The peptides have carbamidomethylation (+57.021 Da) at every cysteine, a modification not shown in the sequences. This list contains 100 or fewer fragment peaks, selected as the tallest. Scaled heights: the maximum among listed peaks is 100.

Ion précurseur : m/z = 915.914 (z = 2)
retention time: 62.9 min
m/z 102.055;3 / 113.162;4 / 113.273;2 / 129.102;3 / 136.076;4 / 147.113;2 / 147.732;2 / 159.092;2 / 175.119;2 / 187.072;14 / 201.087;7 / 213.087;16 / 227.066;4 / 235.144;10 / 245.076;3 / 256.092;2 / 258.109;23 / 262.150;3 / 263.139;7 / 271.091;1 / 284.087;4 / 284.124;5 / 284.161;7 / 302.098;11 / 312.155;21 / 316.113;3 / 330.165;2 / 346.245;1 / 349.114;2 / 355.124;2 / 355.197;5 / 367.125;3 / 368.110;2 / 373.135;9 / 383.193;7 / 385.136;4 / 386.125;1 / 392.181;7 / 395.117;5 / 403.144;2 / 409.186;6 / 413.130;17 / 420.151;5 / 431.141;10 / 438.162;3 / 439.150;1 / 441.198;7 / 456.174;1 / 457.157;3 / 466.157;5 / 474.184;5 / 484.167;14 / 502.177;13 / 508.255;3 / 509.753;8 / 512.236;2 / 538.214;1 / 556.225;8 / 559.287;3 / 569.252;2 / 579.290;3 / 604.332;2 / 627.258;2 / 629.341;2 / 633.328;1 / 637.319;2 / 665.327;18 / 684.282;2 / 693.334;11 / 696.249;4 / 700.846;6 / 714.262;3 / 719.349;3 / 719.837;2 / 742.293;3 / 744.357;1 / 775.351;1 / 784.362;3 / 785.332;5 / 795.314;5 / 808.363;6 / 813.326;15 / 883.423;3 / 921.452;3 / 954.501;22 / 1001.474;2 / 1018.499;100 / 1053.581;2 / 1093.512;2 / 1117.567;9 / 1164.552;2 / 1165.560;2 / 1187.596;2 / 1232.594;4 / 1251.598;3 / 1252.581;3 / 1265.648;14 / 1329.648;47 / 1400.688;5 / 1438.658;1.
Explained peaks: y1 +R = 175.119, y2 +S = 262.150, y3 +M[+15.9949] = 409.186, y4 +V = 508.255, y5 +A = 579.290, y6 +N = 693.334, y7 +D = 808.363, y8 +L = 921.452, y9 +P = 1018.499, y9^2 = 509.753, y10 +V = 1117.567, y10^2 = 559.287, y11 +D = 1232.594, y12 +P = 1329.648, y12^2 = 665.327, y13 +A = 1400.688, y13^2 = 700.846, b2 +ED = 245.076, b3 +G = 302.098, b4 +E = 431.141, b5 +A = 502.177, b7 +PD = 714.262, b8 +V = 813.326, y9-64 = 954.501, y9-17 = 1001.474, y12-64 = 1265.648, y12-64^2 = 633.328, b2-18 = 227.066, b3-18 = 284.087, b4-18 = 413.130, b5-18 = 484.167, b7-18 = 696.249, b8-18 = 795.314, a1 = 102.055, a4 = 403.144, a5 = 474.184, a8 = 785.332, int GE = 187.072, int EA = 201.087, int PD = 213.087, int GEA = 258.109, int APD = 284.124, int PDV = 312.155, int DGEA = 373.135, int APDV = 383.193, int PDVPLD = 637.319
Plausible peptides:
1. EDGEAPDVPLDNAVM[+15.9949]SR, very high, 99%
Chemical formula: C74H119N21O31S
Theoretical neutral mass: 1829.8102 Da
Measured neutral mass: 1829.813 Da
Residues the ladder does not order: E1-D2

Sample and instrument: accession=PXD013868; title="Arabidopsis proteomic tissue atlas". The sample under study is from Arabidopsis thaliana. Experimental condition: strain: Columbia-0; genotype: wild type. Proteolysis was carried out with trypsin. The fragmentation method was HCD, and the measurements were made on Q Exactive HF.